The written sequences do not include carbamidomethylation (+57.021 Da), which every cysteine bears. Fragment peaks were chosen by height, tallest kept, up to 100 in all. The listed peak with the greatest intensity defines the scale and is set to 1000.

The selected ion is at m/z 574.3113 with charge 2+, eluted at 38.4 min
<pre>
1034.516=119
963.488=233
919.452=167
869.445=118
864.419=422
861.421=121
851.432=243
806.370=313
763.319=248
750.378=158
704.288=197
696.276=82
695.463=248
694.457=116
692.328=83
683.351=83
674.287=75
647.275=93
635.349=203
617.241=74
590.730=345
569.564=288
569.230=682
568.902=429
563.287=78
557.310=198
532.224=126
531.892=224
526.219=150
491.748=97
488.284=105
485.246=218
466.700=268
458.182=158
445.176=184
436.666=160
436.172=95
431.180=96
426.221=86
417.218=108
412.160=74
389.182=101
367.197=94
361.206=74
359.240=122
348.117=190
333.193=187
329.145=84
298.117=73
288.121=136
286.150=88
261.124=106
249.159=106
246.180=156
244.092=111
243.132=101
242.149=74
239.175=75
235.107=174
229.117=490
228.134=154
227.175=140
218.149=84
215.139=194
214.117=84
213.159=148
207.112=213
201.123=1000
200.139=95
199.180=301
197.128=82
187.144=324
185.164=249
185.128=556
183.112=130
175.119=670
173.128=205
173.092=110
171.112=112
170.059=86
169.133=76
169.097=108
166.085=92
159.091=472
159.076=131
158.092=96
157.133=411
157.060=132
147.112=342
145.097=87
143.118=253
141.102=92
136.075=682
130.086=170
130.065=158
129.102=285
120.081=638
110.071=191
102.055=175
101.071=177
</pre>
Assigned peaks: y1 +R (175.119); y3 +LA (359.240); y4 +E (488.284); y5 +F (635.349); y6 +D (750.378); y7 +N (864.419); y8 +V (963.488); y9 +A (1034.516); b2 +LA (185.128); y1-NH3 (158.092); a2 (157.133); immonium E (102.055); immonium F (120.081)
Best match: LAVNDFELAR (high)
Modifications: none; Matched intensity: 20%; Cleavages seen: 8 of 9; From protein: Peptidyl-prolyl cis-trans isomerase FKBP4 (FKBP4, Q02790); Location: 364-373; Taxon: Homo sapiens; Precursor neutral mass: 1146.608 Da; Cleavage: one end was not made by the enzyme; Order not shown by the fragments: L8-A9

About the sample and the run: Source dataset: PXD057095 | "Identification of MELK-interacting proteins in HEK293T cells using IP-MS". The sample was obtained from Homo sapiens. Recorded for this sample: strain: HEK293T; material: cell lysate; extract: anti-FLAG immunoprecipitate, 3×FLAG peptide eluate; time: 48 h after transfection. Enzymatic digestion was performed using trypsin. MS2 spectra: HCD, acquired on Q Exactive HF.